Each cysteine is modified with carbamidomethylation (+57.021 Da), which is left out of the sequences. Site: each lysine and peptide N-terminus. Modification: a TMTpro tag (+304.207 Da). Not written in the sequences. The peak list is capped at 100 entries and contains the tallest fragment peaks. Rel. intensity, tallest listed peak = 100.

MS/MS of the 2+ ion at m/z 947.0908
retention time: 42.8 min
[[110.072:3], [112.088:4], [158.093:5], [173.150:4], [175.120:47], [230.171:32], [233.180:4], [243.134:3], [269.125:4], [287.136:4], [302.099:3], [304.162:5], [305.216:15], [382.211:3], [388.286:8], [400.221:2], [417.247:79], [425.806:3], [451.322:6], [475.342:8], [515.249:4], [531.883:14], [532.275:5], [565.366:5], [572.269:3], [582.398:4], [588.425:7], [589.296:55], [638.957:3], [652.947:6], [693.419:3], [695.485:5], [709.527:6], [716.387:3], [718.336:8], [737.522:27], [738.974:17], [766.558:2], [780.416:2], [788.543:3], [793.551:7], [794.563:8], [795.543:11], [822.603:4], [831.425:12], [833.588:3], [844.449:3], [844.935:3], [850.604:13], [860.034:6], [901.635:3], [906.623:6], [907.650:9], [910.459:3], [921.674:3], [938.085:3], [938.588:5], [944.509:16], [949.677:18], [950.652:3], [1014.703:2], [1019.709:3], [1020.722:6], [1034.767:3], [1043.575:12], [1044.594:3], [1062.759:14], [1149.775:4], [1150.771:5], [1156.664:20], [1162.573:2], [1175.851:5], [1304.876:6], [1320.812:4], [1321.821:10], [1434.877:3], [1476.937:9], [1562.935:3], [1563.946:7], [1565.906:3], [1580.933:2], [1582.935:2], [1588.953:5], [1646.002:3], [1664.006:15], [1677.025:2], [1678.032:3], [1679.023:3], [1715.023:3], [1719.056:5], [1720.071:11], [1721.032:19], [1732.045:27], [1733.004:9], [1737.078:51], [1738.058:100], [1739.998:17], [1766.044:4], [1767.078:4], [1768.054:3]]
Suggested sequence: KLVIIEGDLER (99%)
Modified residues: only the fixed ones; Precursor error: +4.1 ppm; Matched intensity: 47%; Cleavages seen: 10 of 10; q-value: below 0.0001; Precursor neutral mass: 1892.167 Da
Fragment annotation:
112.088	imm R-NH3
158.093	y1-NH3
175.120	y1
243.134	int IE
287.136	y2-NH3
302.099	int EGD
304.162	y2
305.216	tag ion
400.221	y3-NH3
417.247	y3
515.249	y4-NH3
532.275	y4
572.269	y5-NH3
588.425	b5 2+
589.296	y5
652.947	b6 2+
709.527	a1
718.336	y6
737.522	b1
738.974	b8 2+
822.603	a2
831.425	y7
850.604	b2
860.034	b10 2+
921.674	a3
938.085	precursor-H2O 2+
938.588	precursor-H2O 2+ iso1
944.509	y8
949.677	b3
1034.767	a4
1043.575	y9
1062.759	b4
1156.664	y10
1175.851	b5
1304.876	b6
1476.937	b8
1719.056	b10

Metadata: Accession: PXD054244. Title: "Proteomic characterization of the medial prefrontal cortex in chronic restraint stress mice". Sample from Mus musculus. Conditions of this sample: material: medial prefrontal cortex. Proteolysis: trypsin. Instrument = Orbitrap Fusion Lumos.